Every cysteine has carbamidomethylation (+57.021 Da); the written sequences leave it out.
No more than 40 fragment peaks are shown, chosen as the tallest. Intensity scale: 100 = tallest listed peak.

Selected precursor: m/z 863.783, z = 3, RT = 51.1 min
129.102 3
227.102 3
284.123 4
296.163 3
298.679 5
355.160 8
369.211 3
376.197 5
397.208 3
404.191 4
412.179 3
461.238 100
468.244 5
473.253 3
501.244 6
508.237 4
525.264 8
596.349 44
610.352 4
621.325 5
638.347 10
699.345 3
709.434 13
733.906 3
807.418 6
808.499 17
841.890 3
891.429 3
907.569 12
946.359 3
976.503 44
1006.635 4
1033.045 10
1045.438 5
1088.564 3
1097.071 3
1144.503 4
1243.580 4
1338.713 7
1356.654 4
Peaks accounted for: 596.349 y6, 298.679 y6^2, 709.434 y7 +I, 808.499 y8 +V, 907.569 y9 +V, 1006.635 y10 +V, 1338.713 y13 +GCD, 733.906 y14^2 +K, 976.503 y18^2, 1033.045 y19^2 +L, 1097.071 y20^2 +Q, 397.208 b4, 525.264 b5 +Q, 638.347 b6 +L, 841.890 b15^2, 891.429 b16^2 +V, 1088.564 y20-17^2, 508.237 b5-17, 621.325 b6-17, 369.211 a4, 610.352 a6, 227.102 int(PE), 284.123 int(GPE), 355.160 int(PEQ), 412.179 int(GPEQ), 468.244 int(PEQL)
Likeliest peptide: LGPEQLPDCLKGCDVVVIPAGVPR
ID confidence: 0.90
Formula: C113H189N31O34S2; Theoretical neutral mass: 2588.3455 Da; Backbone bonds with an ion: 10 of 23; From protein: Malate dehydrogenase, mitochondrial (MDH2, P40926); Location: 81-104; Organism: Homo sapiens; Observed mass: 2588.327 Da

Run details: The sample analysed here came from Homo sapiens. MS2 fragmentation method: HCD.